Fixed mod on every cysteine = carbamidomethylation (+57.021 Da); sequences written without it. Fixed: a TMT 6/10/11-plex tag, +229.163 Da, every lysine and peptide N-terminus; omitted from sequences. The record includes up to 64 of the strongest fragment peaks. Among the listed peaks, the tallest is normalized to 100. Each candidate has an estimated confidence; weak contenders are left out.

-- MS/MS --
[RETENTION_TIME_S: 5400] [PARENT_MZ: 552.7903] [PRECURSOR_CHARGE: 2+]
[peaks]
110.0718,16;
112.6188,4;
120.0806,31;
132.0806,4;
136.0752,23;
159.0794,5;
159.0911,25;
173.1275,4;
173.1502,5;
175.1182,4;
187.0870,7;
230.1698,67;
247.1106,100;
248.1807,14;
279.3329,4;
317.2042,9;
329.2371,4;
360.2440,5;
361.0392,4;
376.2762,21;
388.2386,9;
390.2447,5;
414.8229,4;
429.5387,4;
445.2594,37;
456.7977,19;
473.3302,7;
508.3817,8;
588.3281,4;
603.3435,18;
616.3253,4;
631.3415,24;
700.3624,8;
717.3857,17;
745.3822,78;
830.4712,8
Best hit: SAGWNIPM
How sure: very high, 99%
Close rivals: nothing close
Explained intensity: 64%; Backbone bonds with an ion: 6 of 7; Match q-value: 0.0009; Specificity: one end was not made by the enzyme; Order not fixed by the main ion series: P7-M8
Ions assigned:
| m/z | ion |
|---|---|
| 159.0911 | Imm-W |
| 230.1698 | cleaved tag |
| 247.1106 | y2+ |
| 317.2042 | b1+ |
| 360.2440 | a2+ |
| 388.2386 | b2+ |
| 445.2594 | b3+ |
| 603.3435 | a4+ |
| 631.3415 | b4+ |
| 717.3857 | a5+ |
| 745.3822 | b5+ |

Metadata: Organism(s): Bos taurus. The study asks how the plasma proteome of dairy cows changes during the transition from late pregnancy to early lactation, and whether it differs between over-conditioned (high body condition score) and normal cows. Plasma from 5 cows per group at days -49, +7 and +21 relative to calving was measured by TMT 10plex quantitative proteomics, with a pooled internal standard in each plex. Sample conditions: strain: Holstein; material: blood plasma. Digestion of the proteins employed trypsin. Run on Q Exactive Plus.